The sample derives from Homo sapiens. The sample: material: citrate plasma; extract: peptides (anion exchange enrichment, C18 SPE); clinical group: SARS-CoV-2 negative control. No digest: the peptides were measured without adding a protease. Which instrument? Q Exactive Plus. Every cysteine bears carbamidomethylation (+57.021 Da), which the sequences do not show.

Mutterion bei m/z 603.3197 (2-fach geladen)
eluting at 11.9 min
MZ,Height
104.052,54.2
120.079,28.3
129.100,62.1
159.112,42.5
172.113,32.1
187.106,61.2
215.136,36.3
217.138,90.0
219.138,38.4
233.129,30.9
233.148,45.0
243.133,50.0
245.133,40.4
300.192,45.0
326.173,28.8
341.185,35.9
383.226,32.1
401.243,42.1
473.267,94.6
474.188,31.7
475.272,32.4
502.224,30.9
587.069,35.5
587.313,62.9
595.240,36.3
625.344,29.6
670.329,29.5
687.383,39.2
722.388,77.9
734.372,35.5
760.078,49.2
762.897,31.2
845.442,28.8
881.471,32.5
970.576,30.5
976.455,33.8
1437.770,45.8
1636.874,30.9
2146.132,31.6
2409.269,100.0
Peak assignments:
y7: 734.372
b2 +SV: 187.106
b3 +I: 300.192
b4 +T: 401.243
b9: 845.442
y2-NH3: 243.133
b4-H2O: 383.226
a2: 159.112
Putative IDs: {"SVITATSANTQL": 0.90}
Mods: none
Molecular formula: C50H88N14O20
Precursor mass error: -4.2 ppm
Bond coverage: 5 of 11
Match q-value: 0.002
Taxon: Homo sapiens
Measured neutral mass: 1204.625 Da